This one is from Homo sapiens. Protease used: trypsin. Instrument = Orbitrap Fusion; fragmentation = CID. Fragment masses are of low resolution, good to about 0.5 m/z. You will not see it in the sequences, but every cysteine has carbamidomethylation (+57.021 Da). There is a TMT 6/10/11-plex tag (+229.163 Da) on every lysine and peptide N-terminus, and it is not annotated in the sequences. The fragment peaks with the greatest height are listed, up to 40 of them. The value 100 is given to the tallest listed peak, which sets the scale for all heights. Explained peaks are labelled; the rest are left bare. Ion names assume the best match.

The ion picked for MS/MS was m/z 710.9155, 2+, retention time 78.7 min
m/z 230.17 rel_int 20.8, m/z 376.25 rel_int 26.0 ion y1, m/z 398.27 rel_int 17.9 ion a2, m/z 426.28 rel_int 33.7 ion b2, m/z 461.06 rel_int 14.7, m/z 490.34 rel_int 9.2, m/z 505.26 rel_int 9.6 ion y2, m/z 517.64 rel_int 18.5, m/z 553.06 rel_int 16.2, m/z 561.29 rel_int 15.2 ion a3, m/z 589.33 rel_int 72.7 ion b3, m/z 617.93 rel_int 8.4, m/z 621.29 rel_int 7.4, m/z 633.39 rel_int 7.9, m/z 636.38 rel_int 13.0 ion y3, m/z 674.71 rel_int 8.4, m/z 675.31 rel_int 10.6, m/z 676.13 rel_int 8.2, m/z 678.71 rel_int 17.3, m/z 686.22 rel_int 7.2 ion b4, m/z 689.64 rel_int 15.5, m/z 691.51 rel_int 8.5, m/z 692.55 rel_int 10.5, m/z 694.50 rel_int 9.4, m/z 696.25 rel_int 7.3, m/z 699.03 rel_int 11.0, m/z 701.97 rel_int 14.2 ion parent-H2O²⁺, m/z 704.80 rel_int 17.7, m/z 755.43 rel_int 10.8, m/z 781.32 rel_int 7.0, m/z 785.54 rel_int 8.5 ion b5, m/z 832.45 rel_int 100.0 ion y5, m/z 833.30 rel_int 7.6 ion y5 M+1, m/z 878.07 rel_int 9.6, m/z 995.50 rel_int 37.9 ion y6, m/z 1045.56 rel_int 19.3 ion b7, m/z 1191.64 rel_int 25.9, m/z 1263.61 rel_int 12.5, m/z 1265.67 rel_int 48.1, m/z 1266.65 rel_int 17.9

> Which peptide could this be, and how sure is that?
{"PVYPVMEK": 0.99}

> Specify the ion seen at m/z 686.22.
You are looking at b4 at m/z 686.22, which corresponds to the first 4 residues (PVYP), charge 1+.

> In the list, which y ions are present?
y1, y2, y3, y5 and y6.

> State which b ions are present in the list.
b2, b3, b4, b5 and b7.

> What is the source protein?
Sodium- and chloride-dependent GABA transporter 2 (SLC6A13, Q9NSD5), residues 16 to 23.